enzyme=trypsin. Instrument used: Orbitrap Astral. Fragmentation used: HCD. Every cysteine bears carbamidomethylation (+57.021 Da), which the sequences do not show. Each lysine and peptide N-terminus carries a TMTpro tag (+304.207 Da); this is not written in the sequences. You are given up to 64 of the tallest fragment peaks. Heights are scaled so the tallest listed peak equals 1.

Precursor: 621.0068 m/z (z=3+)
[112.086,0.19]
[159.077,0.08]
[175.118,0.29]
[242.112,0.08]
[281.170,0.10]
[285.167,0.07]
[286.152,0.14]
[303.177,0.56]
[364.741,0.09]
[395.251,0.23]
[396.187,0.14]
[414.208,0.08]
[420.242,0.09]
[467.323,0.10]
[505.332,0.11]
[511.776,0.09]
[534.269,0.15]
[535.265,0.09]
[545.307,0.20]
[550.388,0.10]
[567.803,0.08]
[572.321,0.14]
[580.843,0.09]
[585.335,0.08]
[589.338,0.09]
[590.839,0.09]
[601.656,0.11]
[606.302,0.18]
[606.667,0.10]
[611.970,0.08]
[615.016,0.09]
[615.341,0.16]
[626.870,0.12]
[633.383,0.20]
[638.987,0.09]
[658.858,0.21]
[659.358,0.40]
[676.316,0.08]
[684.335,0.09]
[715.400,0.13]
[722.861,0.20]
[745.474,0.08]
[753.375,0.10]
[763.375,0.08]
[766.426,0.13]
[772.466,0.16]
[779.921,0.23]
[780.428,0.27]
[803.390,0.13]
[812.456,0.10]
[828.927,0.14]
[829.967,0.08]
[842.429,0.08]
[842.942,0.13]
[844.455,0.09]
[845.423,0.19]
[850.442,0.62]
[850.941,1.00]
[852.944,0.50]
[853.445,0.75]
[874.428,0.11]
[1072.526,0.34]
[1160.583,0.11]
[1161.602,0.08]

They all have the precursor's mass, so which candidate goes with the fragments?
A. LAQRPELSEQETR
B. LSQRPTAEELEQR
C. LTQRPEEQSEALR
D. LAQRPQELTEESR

B, peptide LSQRPTAEELEQR. Matched b and y ion counts: 1 for A, 12 for B, 1 for C and 1 for D.

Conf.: very strong, 99%
Assignments: 112.086 is imm(R-NH3), 175.118 is y1, 285.167 is y2-H2O, 286.152 is y2-NH3, 303.177 is y2, 395.251 is b4^2, 414.208 is y3-H2O, 505.332 is b2, 545.307 is y4, 585.335 is b8-H2O^2, 606.302 is y10-NH3^2, 615.341 is precursor-NH3^3, 633.383 is b3, 658.858 is b9^2, 715.400 is b10^2, 772.466 is b4-NH3, 779.921 is b11^2, 780.428 is b11^2+i, 803.390 is y6, 874.428 is y7, 1072.526 is y9